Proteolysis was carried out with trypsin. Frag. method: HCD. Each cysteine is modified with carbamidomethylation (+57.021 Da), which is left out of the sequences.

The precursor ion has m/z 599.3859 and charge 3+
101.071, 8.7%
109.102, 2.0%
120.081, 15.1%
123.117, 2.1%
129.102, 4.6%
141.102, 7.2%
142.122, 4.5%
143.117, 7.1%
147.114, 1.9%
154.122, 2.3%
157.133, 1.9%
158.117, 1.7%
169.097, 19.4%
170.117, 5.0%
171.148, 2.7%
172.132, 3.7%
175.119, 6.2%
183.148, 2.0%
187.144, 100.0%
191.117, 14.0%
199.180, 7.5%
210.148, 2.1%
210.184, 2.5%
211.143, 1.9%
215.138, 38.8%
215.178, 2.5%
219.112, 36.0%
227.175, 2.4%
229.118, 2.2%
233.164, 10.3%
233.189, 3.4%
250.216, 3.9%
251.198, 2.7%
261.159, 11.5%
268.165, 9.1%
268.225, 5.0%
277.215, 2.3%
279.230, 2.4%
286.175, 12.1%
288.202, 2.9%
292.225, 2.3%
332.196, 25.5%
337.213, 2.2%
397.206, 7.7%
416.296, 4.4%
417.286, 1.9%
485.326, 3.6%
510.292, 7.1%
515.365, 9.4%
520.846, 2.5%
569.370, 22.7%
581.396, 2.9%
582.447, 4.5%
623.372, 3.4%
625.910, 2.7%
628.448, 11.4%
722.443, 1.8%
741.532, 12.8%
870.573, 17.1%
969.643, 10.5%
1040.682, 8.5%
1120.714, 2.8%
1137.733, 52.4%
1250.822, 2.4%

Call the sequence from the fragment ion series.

Charge 3+ and m/z 599.3859 put the neutral mass of the precursor at 1795.136 Da.

y series read C-terminus first; origin at water plus a proton (19.018):
y1 175.119: +156.101 = R
y2 288.202: +113.083 = L/I
y3 416.296: +128.094 = K
y4 515.365: +99.069 = V
y5 628.448: +113.083 = L/I
y6 741.532: +113.084 = L/I
y7 870.573: +129.041 = E
y8 969.643: +99.070 = V
y9 1040.682: +71.039 = A
y10 1137.733: +97.051 = P
y11 1250.822: +113.089 = L/I
Mass difference, last y ion to MH+: 545.32 = a gap of unknown composition

We read the b series from the N-terminus, starting from a proton (1.007):
b2 215.138: +214.131 = a gap that may be L/I + T (this step gives no order)
b3 286.175: +71.037 = A

Between the cleavages of b 286.175 and y 1250.822, by the precursor mass: 260.15 = a gap that may be F + L/I (this step gives no order)

What the steps support is <gap 214.131>A<gap 260.15>LPAVELLVKLR; they leave the rest open. Read L as L or I.

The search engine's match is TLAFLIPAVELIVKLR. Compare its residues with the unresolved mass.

214.131 = TL (calculated 214.132)
260.15 = FL (calculated 260.152)
Its calculated mass is 1795.134 Da, and the precursor gives 1795.136.

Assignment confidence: 0.99
Fragment annotation:
175.119 y1
288.202 y2
416.296 y3
515.365 y4
628.448 y5
741.532 y6
870.573 y7
969.643 y8
485.326 y8++
1040.682 y9
520.846 y9++
1137.733 y10
569.370 y10++
1250.822 y11
625.910 y11++
215.138 b2
286.175 b3
1120.714 y10-NH3
268.165 b3-H2O
187.144 a2
141.102 internal PA-CO
169.097 internal PA
183.148 internal IP-CO
191.117 internal AF-CO
199.180 internal LI-CO
211.143 internal IP
219.112 internal AF
227.175 internal LI
229.118 internal VE
233.164 internal FL-CO
261.159 internal FL
332.196 internal LAF
397.206 internal PAVE
510.292 internal PAVEL
623.372 internal PAVELI
120.081 imm(F)